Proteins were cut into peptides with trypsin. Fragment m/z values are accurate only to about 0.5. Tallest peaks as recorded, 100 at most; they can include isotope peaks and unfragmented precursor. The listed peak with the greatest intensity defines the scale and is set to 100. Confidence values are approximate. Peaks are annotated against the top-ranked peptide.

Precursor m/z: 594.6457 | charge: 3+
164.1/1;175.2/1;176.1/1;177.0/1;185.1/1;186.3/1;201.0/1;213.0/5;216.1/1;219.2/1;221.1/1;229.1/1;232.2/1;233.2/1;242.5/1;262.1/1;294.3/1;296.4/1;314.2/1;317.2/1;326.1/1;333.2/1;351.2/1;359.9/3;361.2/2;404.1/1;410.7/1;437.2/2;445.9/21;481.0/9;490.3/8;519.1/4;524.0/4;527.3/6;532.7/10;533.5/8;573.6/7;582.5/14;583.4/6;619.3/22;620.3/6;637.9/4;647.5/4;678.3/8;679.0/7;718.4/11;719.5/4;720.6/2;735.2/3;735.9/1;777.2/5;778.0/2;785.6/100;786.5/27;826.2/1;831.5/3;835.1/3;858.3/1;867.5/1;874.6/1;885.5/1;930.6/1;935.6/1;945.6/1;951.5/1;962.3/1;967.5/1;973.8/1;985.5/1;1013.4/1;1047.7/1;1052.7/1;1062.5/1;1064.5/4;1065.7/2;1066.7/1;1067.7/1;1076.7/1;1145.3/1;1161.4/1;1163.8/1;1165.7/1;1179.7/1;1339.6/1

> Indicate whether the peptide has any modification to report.
Yes, it bears carbamidomethylation on C7.

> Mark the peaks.
y4 (490.3), y5 +E (619.3), y6 +V (718.4), y6++ (359.9), y7 +L (831.5), y11++ (678.3), y12++ +L (735.2), y13++ +T (785.6), y14++ +V (835.1), b2 +LV (213.0), b9 (1064.5), b9++ (532.7), b10++ +V (582.5), b11-H2O++ (637.9), y5 isotope (620.3), y6 isotope (719.5)

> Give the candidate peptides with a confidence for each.
1) LVTLVHC(+57.02)QLVEEEGR	confident, 99%

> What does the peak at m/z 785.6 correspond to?
m/z 785.6 is y13++: the last 13 residues (TLVHCQLVEEEGR), charge 2+.